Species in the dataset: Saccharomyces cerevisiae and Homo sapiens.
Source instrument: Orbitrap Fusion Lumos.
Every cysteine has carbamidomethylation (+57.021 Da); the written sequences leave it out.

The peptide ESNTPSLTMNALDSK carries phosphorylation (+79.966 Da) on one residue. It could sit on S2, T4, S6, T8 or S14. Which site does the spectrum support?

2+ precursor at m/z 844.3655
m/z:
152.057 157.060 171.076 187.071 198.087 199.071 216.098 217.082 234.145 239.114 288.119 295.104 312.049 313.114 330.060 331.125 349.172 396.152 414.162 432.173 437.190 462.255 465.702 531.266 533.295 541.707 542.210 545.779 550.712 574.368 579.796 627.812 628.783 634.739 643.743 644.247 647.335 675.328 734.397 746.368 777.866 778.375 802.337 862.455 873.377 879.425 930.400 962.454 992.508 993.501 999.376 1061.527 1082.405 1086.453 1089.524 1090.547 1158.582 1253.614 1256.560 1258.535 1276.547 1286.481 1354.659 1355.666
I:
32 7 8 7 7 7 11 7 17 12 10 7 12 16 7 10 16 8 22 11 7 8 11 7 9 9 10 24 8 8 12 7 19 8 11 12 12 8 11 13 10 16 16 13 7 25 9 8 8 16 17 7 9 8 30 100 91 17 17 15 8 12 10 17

S6 is the site: ESNTPS(+79.97)LTMNALDSK. There is a fit between b4+ at 432.173, y11++ at 628.783 and y11+ at 1256.560 and S6, and none between b4+ at 432.173, y11++ at 628.783 and y11+ at 1256.560 and T4. S6 fits y8+ at 879.425 and y9+ at 992.508; the alternative, T8, fails to. A fit to b4+ at 432.173, y11++ at 628.783 and y11+ at 1256.560 is obtained with S6 and not with S2.

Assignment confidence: 99%
Fragment annotation: [(199.071, "b2-H2O+"), (217.082, "b2+"), (234.145, "y2+"), (313.114, "b3-H2O+"), (331.125, "b3+"), (349.172, "y3+"), (414.162, "b4-H2O+"), (432.173, "b4+"), (462.255, "y4+"), (531.266, "y10-H3PO4++"), (533.295, "y5+"), (579.796, "y11-H3PO4++"), (628.783, "y11++"), (647.335, "y6+"), (778.375, "y7+"), (879.425, "y8+"), (992.508, "y9+"), (1061.527, "y10-H3PO4+"), (1158.582, "y11-H3PO4+"), (1256.560, "y11+")]